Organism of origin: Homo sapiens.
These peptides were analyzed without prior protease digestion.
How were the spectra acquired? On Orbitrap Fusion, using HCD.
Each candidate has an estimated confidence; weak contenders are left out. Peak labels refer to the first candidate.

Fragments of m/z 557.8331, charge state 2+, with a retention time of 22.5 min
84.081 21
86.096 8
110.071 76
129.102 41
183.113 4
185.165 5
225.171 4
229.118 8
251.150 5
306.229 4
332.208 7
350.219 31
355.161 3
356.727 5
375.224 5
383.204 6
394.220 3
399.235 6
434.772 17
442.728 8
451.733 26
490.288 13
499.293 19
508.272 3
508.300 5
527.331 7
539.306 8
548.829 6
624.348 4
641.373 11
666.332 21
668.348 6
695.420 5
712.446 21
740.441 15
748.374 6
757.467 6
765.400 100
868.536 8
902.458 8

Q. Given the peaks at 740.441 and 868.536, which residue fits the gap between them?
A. Gap of 128.095 observed, consistent with residue mass 128.095 for lysine (K).

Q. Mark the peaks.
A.
84.081 imm K-NH3
86.096 imm L/I
229.118 y2-H2O
375.224 y3
399.235 b3
434.772 b7++
490.288 b8-H2O++
499.293 b8++
527.331 b4
548.829 p-H2O++
624.348 b5-NH3
641.373 b5
712.446 a6
740.441 b6
868.536 b7

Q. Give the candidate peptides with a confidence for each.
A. RLEKNVKEV (99%)
Another precursor seems to contribute: VLHPEQHRV/2 at m/z 557.81, with b3 350.219, y4 539.306, y5 668.348, y6 765.400, y7 902.458